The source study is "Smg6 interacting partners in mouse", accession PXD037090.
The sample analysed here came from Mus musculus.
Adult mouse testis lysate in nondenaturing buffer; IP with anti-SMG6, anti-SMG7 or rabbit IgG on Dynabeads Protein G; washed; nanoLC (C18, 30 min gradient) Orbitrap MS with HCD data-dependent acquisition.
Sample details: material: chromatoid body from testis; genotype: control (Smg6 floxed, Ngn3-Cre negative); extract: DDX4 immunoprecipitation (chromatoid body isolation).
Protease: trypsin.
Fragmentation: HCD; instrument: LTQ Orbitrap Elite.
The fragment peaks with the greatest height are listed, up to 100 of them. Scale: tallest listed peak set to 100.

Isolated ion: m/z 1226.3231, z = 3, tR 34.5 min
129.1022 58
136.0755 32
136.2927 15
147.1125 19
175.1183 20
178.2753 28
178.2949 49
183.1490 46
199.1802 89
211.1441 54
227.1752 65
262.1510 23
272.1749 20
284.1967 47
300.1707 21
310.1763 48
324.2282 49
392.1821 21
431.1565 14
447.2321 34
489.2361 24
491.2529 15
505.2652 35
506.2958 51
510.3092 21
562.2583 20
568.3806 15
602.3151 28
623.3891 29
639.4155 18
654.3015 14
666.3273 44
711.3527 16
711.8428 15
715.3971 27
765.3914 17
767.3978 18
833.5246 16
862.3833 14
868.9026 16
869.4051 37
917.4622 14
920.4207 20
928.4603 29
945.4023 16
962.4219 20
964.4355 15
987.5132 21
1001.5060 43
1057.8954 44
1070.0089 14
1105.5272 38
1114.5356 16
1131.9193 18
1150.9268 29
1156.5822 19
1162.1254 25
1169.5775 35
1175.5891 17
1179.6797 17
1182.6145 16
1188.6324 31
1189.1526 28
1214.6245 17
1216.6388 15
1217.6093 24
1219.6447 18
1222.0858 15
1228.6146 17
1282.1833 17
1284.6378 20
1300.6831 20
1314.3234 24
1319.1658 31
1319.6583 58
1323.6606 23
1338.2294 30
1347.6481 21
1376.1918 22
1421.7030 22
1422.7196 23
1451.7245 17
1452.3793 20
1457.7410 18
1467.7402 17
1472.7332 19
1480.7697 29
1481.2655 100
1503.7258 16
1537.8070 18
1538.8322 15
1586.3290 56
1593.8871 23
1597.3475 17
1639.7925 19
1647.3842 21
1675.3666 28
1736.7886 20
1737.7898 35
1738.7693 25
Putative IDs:
1. ILYDPLPIIWLKPGESASFLHQDIYVC[Carbamidomethyl]PVYK picked at isotope +2 99%
Mods: carbamidomethylation on C27
Chemical formula: C177H264N38O45S
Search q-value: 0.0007
Order not shown by the fragments: Y3-D4, P7-I9, W10-L11, P13-L20, D23-I24, P28-V29
Fragment assignments:
y1	147.1125
y2	310.1763
y4	506.2958
y5	666.3273
y6	765.3914
y7	928.4603
y9	1156.5822
y10	1284.6378
y11	1421.7030
y11^2	711.3527
y19^2	1105.5272
y20^2	1169.5775
y22^2	1319.1658
y25^2	1480.7697
b2	227.1752
b4	505.2652
b5	602.3151
b6	715.3971
y1-H2O	129.1022
y21-NH3^2	1217.6093
a2	199.1802
parent-H2O^3	1219.6447
internal LPI	324.2282
internal LYD	392.1821
internal LYDP	489.2361
internal DIYV	491.2529
internal PIIW	510.3092
internal PIIWL	623.3891
Y immonium	136.0755
y22^2 13C	1319.6583
y25^2 13C	1481.2655